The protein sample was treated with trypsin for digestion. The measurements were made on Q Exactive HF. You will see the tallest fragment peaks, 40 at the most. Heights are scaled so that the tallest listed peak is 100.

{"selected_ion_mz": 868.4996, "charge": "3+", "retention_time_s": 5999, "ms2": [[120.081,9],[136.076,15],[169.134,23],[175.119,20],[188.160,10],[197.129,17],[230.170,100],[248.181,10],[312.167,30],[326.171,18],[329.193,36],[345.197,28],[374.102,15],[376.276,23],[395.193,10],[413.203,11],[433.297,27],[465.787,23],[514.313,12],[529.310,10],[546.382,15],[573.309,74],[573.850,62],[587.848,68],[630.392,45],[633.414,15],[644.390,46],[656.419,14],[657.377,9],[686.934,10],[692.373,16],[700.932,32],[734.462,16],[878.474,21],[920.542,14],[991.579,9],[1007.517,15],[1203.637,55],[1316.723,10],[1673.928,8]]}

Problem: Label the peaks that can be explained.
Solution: F immonium = 120.081, Y immonium = 136.076, internal-PV-CO = 169.134, y1+ = 175.119, internal-PV = 197.129, whole tag = 230.170, y3-NH3+ = 312.167, internal-PVE = 326.171, y3+ = 329.193, b1+ = 345.197, internal-PVES = 413.203, b4++ = 465.787, b5++ = 514.313, y5+ = 529.310, b3+ = 573.309, b6++ = 587.848, b7++ = 644.390, y6+ = 692.373, b8++ = 700.932, y8+ = 878.474, y9+ = 1007.517, y11+ = 1203.637, y12+ = 1316.723, y15+ = 1673.928

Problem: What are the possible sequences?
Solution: [TMT6plex]-DLDK[TMT6plex]PFLLPVESVYSIPGR (99%)

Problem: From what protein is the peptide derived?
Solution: Elongation factor Tu, mitochondrial (Tufm, Q8BFR5), residues 253 to 271.